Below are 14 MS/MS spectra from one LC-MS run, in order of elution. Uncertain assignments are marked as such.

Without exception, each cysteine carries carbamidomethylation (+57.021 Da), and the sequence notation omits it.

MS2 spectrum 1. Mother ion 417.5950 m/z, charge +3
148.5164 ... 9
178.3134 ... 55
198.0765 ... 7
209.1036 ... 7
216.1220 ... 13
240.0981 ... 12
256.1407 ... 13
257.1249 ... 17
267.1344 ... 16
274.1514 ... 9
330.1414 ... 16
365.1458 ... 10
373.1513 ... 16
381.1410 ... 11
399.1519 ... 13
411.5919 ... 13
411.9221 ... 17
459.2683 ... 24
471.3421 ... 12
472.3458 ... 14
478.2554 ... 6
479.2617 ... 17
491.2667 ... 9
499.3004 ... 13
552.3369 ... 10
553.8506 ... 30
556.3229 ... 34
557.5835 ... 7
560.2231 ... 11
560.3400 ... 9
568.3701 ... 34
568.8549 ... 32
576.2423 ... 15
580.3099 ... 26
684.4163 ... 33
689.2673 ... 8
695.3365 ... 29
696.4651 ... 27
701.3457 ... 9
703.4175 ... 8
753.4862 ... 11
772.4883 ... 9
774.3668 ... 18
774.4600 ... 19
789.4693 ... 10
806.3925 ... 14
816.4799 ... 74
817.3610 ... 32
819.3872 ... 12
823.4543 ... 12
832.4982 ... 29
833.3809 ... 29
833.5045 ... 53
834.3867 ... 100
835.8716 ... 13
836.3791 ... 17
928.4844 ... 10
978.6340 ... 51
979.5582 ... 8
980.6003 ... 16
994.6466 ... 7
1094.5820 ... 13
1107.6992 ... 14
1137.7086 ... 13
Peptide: QQKPGKAPKRL (confidence 0.99)
Theoretical neutral mass: 1249.7619 Da; Bonds covered: 7 of 10; Taxon: Homo sapiens
What each peak is: 240.0981 b2-NH3+ | 257.1249 b2+ | 274.1514 c2+ | 411.5919 precursor-H2O+++ | 411.9221 precursor-NH3+++ | 499.3004 c4+ | 553.8506 z10++ | 556.3229 c5+ | 560.3400 b10++ | 568.3701 z5+ | 568.8549 c10++ | 684.4163 c6+ | 696.4651 z6+ | 753.4862 z7+ | 978.6340 z9+ | 980.6003 c9+ | 994.6466 y9+ | 1107.6992 z10+H+

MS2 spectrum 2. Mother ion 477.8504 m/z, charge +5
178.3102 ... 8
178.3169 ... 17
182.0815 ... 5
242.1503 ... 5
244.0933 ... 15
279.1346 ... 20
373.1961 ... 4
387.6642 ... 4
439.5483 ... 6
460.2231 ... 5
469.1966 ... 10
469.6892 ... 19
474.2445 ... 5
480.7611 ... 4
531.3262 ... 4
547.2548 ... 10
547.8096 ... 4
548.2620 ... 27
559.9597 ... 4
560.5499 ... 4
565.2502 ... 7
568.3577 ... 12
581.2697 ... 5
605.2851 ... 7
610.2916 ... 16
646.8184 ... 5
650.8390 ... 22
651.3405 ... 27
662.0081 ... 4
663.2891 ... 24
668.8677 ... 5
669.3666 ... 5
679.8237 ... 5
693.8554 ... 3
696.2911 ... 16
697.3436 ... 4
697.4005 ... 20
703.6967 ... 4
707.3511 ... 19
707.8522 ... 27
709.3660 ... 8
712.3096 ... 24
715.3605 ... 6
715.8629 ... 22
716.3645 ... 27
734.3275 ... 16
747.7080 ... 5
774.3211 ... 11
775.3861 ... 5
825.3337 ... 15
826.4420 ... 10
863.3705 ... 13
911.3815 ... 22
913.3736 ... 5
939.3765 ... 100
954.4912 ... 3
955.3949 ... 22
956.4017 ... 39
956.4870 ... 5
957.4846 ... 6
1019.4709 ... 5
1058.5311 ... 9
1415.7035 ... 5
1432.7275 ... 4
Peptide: KDAAKAATGECTATVGKRSSTKF (confidence 0.90)
Theoretical neutral mass: 2384.2118 Da; Bonds covered: 9 of 22; Taxon: Homo sapiens
What each peak is: 474.2445 precursor-H2O^5 | 480.7611 c10++ | 531.3262 c5+ | 547.8096 z10++ | 559.9597 c17+++ | 646.8184 c13++ | 662.0081 z19+++ | 679.8237 b14-H2O++ | 697.3436 c14++ | 703.6967 c21+++ | 747.7080 z22+++ | 775.3861 c16++

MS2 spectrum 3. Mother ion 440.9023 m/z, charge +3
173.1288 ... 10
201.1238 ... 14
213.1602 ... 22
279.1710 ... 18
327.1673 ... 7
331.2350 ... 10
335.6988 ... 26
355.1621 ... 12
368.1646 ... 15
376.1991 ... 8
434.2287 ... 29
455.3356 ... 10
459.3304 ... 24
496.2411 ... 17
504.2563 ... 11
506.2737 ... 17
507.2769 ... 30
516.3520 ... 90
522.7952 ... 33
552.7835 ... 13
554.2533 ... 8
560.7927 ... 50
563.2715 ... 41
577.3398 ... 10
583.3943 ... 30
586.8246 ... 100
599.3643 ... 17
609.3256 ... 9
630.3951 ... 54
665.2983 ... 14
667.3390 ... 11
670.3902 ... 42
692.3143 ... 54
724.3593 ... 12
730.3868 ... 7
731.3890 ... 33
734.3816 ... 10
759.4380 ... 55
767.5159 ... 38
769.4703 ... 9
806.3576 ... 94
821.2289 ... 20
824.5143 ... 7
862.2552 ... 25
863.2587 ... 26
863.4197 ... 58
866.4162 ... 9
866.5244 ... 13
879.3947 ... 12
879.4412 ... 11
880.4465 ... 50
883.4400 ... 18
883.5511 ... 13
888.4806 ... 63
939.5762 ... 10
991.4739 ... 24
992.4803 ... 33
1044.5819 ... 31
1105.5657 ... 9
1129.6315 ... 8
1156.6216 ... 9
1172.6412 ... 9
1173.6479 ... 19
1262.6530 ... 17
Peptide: SIIKGNEERQF (confidence 0.99)
Theoretical neutral mass: 1319.6834 Da; Bonds covered: 10 of 10; Taxon: Homo sapiens
What each peak is: 173.1288 a2+ | 201.1238 b2+ | 331.2350 c3+ | 434.2287 z3+ | 459.3304 c4+ | 496.2411 z8++ | 516.3520 c5+ | 522.7952 c9++ | 552.7835 z9++ | 560.7927 y9++ | 563.2715 z4+ | 586.8246 c10++ | 609.3256 z10++ | 630.3951 c6+ | 692.3143 z5+ | 759.4380 c7+ | 806.3576 z6+ | 879.3947 y7+ | 888.4806 c8+ | 991.4739 z8+ | 992.4803 z8+H+ | 1044.5819 c9+ | 1105.5657 z9+H+ | 1172.6412 c10+

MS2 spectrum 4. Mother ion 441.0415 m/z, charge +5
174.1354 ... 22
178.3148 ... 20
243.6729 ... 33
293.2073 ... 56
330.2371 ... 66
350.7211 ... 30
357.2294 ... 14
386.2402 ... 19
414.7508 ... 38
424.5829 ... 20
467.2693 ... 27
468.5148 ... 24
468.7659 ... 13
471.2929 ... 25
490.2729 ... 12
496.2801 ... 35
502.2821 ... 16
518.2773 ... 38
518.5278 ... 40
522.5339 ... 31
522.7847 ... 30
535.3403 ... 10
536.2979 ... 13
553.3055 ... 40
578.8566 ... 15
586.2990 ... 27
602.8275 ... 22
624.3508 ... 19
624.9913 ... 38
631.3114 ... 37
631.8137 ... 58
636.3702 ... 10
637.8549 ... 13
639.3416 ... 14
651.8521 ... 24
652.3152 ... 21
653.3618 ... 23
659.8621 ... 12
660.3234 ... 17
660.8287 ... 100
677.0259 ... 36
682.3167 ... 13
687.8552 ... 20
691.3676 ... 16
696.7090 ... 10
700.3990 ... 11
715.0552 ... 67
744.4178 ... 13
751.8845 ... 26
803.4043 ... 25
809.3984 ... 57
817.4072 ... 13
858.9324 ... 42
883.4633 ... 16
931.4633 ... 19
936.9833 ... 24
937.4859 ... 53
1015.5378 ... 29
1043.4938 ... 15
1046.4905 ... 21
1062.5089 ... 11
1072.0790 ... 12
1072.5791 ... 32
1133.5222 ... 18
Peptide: RRRVDQLKSDQSRLDSEL (confidence 0.99)
Theoretical neutral mass: 2200.1672 Da; Bonds covered: 14 of 17; Taxon: Homo sapiens
What each peak is: 174.1354 c1+ | 243.6729 c3++ | 293.2073 c4++ | 330.2371 c2+ | 350.7211 c5++ | 357.2294 c8+++ | 386.2402 c9+++ | 414.7508 c6++ | 424.5829 c10+++ | 467.2693 c11+++ | 471.2929 c7++ | 496.2801 c12+++ | 535.3403 c8++ | 578.8566 c9++ | 624.3508 c15+++ | 624.9913 z16+++ | 631.3114 z11++ | 636.3702 c10++ | 653.3618 c16+++ | 677.0259 z17+++ | 687.8552 z12++ | 700.3990 c11++ | 751.8845 z13++ | 803.4043 z7+ | 809.3984 z14++ | 817.4072 y14++ | 858.9324 z15++ | 931.4633 z8+ | 936.9833 z16++ | 937.4859 z16++ isotope | 1046.4905 z9+ | 1062.5089 y9+ | 1133.5222 z10+

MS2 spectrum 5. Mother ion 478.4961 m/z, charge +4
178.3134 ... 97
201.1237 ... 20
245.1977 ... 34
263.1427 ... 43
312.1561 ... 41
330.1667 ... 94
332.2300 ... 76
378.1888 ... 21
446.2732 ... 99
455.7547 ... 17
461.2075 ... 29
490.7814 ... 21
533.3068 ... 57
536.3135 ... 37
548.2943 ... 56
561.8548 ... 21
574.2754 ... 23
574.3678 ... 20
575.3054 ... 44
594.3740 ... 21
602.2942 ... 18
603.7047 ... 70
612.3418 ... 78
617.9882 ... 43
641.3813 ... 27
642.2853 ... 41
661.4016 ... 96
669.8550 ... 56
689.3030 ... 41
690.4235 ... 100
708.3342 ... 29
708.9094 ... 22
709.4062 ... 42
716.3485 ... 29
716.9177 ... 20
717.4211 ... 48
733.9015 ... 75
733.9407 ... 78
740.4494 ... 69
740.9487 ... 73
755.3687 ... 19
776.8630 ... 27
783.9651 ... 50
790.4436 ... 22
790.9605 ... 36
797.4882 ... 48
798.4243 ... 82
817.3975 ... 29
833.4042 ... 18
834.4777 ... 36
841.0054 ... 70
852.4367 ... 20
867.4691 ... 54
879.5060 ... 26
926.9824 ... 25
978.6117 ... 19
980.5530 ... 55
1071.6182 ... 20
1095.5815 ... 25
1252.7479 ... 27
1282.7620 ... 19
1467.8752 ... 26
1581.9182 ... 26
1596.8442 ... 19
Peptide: KTLHPDLGTDKDKEQW (confidence 0.99)
Theoretical neutral mass: 1909.9534 Da; Bonds covered: 12 of 15; Taxon: Homo sapiens
What each peak is: 490.7814 c9++ | 548.2943 c10++ | 574.2754 z4+ | 575.3054 c15+++ | 594.3740 c5+ | 602.2942 z10++ | 612.3418 c11++ | 669.8550 c12++ | 689.3030 z5+ | 708.3342 z12++ | 709.4062 c6+ | 716.3485 y12++ | 733.9015 c13++ | 776.8630 z13++ | 798.4243 c14++ | 817.3975 z6+ | 879.5060 c8+ | 980.5530 c9+ | 1095.5815 c10+

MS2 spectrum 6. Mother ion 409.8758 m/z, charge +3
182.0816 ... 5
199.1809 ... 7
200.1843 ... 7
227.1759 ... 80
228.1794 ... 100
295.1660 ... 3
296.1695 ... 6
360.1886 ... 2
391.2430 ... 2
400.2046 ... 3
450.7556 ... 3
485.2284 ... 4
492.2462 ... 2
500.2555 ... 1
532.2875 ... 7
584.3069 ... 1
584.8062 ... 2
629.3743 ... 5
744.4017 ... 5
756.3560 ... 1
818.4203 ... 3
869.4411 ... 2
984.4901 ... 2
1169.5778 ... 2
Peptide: IDNLRDRYY (confidence 0.90)
Theoretical neutral mass: 1226.6044 Da; Bonds covered: 7 of 8; Taxon: Homo sapiens
What each peak is: 182.0816 y1+ | 360.1886 c3+ | 450.7556 c7++ | 485.2284 z3+ | 492.2462 z7++ | 500.2555 y7++ | 532.2875 c8++ | 629.3743 c5+ | 744.4017 c6+ | 756.3560 z5+ | 869.4411 z6+ | 984.4901 z7+H+

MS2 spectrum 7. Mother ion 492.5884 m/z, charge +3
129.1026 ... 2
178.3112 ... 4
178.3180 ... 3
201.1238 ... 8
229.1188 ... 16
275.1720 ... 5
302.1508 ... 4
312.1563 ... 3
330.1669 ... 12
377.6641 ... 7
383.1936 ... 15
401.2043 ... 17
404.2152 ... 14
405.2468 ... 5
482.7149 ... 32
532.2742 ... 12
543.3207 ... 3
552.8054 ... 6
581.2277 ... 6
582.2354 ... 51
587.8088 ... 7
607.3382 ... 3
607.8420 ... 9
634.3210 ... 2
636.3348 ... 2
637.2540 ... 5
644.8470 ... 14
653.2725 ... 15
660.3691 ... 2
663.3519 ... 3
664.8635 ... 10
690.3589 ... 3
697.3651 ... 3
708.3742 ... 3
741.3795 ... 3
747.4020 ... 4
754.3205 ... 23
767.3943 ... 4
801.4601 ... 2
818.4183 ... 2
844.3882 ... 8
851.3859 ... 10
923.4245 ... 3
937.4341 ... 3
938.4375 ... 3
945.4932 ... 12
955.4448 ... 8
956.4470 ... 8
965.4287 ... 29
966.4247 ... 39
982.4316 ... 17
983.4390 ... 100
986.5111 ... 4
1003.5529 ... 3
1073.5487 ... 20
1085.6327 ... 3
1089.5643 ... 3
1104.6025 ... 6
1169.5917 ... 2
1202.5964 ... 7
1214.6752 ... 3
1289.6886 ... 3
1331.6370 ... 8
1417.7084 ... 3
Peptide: KEEQRITTTSPW (confidence 0.99)
Theoretical neutral mass: 1474.7416 Da; Bonds covered: 9 of 11; Taxon: Homo sapiens
What each peak is: 275.1720 c2+ | 302.1508 y2+ | 404.2152 c3+ | 532.2742 c4+ | 552.8054 c9++ | 587.8088 b10++ | 636.3348 b11++ | 644.8470 c11++ | 801.4601 c6+ | 945.4932 z8+ | 1003.5529 c8+ | 1073.5487 z9+ | 1089.5643 y9+ | 1104.6025 c9+ | 1202.5964 z10+ | 1331.6370 z11+

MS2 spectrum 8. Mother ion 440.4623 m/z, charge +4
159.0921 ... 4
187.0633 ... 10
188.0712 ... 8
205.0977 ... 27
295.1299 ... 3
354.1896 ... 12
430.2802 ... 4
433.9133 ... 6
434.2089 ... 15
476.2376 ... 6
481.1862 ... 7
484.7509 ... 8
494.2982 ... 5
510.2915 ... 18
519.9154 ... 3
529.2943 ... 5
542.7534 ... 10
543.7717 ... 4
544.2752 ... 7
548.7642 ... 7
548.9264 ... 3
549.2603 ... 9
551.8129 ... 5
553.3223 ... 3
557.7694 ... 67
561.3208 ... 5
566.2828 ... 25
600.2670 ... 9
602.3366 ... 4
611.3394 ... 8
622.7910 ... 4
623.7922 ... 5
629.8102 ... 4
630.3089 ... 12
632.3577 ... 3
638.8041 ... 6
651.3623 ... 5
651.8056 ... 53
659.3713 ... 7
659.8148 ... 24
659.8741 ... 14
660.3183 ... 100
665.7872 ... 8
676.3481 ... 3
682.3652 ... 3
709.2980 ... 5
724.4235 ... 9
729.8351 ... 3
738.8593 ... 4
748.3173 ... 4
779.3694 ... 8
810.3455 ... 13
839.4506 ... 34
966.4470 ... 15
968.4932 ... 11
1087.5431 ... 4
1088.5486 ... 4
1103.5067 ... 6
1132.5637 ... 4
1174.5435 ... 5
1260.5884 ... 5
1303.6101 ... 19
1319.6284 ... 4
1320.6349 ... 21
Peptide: EHRLECGANDMKVSL (confidence 0.90)
Theoretical neutral mass: 1757.8189 Da; Bonds covered: 9 of 14; Taxon: Homo sapiens
What each peak is: 430.2802 z4+ | 519.9154 c13+++ | 542.7534 c9++ | 548.9264 c14+++ | 553.3223 c4+ | 561.3208 z5+ | 600.2670 c10++ | 659.8148 y12-H2O++ | 665.7872 c11++ | 676.3481 z6+ | 682.3652 c5+ | 729.8351 c12++ | 738.8593 z13++ | 779.3694 c13++

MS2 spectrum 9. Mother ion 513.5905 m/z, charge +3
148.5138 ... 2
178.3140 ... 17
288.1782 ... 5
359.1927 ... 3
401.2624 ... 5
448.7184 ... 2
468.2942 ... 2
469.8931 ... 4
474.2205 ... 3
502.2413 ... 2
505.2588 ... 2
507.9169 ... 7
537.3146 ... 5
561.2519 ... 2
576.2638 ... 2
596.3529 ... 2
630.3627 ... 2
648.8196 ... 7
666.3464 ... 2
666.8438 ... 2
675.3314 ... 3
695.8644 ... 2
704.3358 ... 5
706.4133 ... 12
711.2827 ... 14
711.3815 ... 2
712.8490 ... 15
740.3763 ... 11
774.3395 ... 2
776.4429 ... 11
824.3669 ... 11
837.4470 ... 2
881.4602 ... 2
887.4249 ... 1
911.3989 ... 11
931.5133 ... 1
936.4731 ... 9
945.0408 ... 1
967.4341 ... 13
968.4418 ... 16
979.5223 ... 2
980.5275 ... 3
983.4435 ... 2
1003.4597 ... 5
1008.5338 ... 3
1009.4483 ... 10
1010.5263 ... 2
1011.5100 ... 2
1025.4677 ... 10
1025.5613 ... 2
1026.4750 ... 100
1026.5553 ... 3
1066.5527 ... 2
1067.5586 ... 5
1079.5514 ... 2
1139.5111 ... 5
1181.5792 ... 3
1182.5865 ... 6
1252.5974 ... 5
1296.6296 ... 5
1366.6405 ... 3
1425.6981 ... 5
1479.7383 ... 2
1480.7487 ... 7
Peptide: no reliable match

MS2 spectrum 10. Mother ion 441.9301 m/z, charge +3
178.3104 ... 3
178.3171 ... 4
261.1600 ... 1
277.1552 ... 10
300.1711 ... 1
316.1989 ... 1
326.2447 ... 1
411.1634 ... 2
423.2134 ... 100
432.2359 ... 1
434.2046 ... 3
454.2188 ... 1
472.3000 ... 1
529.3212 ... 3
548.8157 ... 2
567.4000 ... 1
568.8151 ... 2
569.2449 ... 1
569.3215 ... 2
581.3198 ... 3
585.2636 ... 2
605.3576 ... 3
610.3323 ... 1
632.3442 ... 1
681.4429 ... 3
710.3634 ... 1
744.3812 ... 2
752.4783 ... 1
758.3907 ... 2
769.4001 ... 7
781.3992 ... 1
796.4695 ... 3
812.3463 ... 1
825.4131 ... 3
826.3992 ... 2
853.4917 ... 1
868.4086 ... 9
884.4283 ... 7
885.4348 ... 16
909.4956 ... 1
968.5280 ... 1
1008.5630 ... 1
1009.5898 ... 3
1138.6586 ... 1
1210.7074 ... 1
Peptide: IGQRGDNIPKIL (confidence 0.90)
Theoretical neutral mass: 1322.7670 Da; Bonds covered: 8 of 11; Taxon: Homo sapiens
What each peak is: 316.1989 c3+ | 472.3000 c4+ | 529.3212 c5+ | 548.8157 c10++ | 567.4000 z5+ | 605.3576 c11++ | 681.4429 z6+ | 758.3907 c7+ | 796.4695 z7+ | 853.4917 z8+ | 968.5280 c9+ | 1009.5898 z9+ | 1138.6586 z10+H+

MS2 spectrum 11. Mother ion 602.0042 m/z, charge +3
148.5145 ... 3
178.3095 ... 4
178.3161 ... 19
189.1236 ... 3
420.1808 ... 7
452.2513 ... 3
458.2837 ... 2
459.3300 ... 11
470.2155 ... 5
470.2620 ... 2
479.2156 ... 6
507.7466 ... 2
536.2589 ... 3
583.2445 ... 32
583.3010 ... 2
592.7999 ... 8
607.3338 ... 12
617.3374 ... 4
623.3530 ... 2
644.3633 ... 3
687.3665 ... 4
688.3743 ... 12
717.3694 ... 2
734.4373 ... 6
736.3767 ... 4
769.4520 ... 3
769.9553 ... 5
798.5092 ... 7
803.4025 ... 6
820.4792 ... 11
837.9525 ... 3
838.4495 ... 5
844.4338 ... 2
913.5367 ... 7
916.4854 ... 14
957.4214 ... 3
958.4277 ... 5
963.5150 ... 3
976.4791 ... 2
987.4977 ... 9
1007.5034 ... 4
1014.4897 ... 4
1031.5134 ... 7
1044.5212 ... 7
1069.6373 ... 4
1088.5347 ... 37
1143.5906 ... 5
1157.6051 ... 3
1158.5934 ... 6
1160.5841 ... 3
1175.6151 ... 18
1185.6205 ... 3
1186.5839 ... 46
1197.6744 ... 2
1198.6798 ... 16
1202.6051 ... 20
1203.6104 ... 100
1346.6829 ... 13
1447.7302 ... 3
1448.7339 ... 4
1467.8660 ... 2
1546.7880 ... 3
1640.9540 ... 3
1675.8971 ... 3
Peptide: LKVTEPLDRERIATY (confidence 0.99)
Theoretical neutral mass: 1802.9890 Da; Bonds covered: 12 of 14; Taxon: Homo sapiens
What each peak is: 459.3300 c4+ | 607.3338 z5+ | 617.3374 y10++ | 623.3530 y5+ | 734.4373 c12++ | 736.3767 z6+ | 769.9553 c13++ | 798.5092 c7+ | 820.4792 c14++ | 837.9525 z14++ | 838.4495 z14++ isotope | 913.5367 c8+ | 1007.5034 z8+ | 1069.6373 c9+ | 1197.6744 c10-H+ | 1198.6798 c10+ | 1346.6829 z11+ | 1447.7302 z12+ | 1448.7339 z12+H+ | 1467.8660 c12+ | 1546.7880 z13+ | 1675.8971 z14+H+

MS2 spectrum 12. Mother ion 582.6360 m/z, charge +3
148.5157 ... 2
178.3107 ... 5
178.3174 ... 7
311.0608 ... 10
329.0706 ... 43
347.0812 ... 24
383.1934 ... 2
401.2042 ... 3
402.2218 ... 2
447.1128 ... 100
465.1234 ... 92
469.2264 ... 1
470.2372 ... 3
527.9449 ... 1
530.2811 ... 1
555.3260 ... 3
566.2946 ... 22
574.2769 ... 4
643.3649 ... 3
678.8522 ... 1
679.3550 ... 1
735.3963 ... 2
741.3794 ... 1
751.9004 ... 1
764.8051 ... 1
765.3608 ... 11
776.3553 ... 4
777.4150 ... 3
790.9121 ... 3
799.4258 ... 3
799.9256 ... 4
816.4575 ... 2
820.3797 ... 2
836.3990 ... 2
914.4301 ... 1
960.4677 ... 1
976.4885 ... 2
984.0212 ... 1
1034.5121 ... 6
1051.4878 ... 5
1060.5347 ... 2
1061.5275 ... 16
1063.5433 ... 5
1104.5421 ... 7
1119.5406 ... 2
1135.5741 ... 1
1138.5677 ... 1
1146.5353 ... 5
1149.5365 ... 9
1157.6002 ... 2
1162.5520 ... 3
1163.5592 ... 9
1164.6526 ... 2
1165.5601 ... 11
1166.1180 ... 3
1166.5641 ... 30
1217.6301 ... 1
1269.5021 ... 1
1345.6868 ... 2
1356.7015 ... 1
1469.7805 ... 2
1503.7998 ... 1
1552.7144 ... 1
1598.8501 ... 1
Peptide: NNRQIRGLEEELQF (confidence 0.90)
Theoretical neutral mass: 1744.8856 Da; Bonds covered: 6 of 13
What each peak is: 402.2218 c3+ | 530.2811 c4+ | 643.3649 c5+ | 678.8522 c11++ | 679.3550 c11++ isotope | 735.3963 c12++ | 776.3553 y6-H2O+ | 790.9121 b13++ | 799.4258 c13++ | 799.9256 c13++ isotope | 1104.5421 z9+ | 1217.6301 z10+ | 1345.6868 z11+ | 1356.7015 c11+ | 1469.7805 c12+

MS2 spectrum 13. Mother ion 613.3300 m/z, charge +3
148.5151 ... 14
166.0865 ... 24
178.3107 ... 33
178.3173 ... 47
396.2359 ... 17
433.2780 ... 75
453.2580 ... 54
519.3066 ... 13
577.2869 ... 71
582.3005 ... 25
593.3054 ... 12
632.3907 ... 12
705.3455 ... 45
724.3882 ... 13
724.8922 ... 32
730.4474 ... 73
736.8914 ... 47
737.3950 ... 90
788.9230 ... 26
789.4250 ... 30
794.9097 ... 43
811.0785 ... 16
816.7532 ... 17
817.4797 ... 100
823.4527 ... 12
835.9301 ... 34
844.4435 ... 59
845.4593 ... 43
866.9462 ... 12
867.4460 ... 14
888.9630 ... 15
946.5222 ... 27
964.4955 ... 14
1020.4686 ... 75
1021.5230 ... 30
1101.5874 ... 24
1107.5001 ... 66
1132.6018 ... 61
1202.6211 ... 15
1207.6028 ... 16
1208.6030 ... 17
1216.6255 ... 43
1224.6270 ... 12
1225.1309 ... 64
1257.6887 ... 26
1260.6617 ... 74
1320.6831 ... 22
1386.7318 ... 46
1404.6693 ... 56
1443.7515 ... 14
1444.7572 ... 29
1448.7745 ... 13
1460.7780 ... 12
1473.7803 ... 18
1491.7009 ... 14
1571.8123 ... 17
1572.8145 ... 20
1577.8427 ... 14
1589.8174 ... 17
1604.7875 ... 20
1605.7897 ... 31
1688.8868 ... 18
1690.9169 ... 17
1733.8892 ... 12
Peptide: HLQGEREPGWIKQLF (confidence 0.99)
Theoretical neutral mass: 1836.9635 Da; Bonds covered: 13 of 14; Taxon: Homo sapiens
What each peak is: 166.0865 y1+ | 396.2359 c3+ | 453.2580 c4+ | 519.3066 z4+ | 582.3005 c5+ | 632.3907 z5+ | 724.8922 c12++ | 737.3950 c6-H+ | 788.9230 c13++ | 789.4250 c13++ isotope | 845.4593 c14++ | 867.4460 c7+ | 964.4955 c8+ | 1021.5230 c9+ | 1101.5874 z9+ | 1207.6028 c10+ | 1208.6030 c10+ isotope | 1257.6887 z10+ | 1320.6831 c11+ | 1386.7318 z11+ | 1443.7515 z12+ | 1444.7572 z12+H+ | 1448.7745 c12+ | 1571.8123 z13+ | 1572.8145 z13+H+

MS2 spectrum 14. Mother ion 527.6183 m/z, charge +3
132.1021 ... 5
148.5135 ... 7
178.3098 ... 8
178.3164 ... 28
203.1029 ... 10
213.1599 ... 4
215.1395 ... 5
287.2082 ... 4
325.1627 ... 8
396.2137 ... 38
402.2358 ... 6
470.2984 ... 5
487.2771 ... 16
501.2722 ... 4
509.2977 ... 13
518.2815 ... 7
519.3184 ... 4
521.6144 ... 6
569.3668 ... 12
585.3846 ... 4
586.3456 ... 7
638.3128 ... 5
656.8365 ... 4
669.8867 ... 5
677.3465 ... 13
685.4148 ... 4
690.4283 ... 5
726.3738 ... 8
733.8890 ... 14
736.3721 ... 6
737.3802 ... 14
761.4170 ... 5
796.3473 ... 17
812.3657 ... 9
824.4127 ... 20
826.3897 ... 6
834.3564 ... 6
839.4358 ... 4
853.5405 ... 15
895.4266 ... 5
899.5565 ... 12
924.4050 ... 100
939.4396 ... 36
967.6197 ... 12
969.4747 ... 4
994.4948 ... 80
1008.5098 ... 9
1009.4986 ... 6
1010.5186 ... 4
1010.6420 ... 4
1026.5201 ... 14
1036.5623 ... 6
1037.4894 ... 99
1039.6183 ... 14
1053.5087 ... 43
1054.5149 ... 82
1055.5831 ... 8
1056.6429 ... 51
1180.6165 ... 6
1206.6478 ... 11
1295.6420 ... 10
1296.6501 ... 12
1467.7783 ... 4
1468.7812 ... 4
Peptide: LVGDKVPHDLDM[Oxidation]LL (confidence 0.90)
Theoretical neutral mass: 1579.8280 Da; Bonds covered: 8 of 13; Taxon: Homo sapiens
What each peak is: 132.1021 y1+ | 213.1599 b2+ | 287.2082 c3+ | 402.2358 c4+ | 521.6144 precursor-H2O+++ | 677.3465 c12++ | 726.3738 z13++ | 733.8890 c13++ | 969.4747 y8+ | 1180.6165 z10+ | 1206.6478 c11+ | 1295.6420 z11+ | 1296.6501 z11+H+

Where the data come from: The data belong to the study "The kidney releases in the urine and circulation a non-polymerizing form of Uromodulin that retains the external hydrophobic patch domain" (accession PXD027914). Sample species: Homo sapiens. The proteins had been digested by chymotrypsin. Fragmentation | EThcD.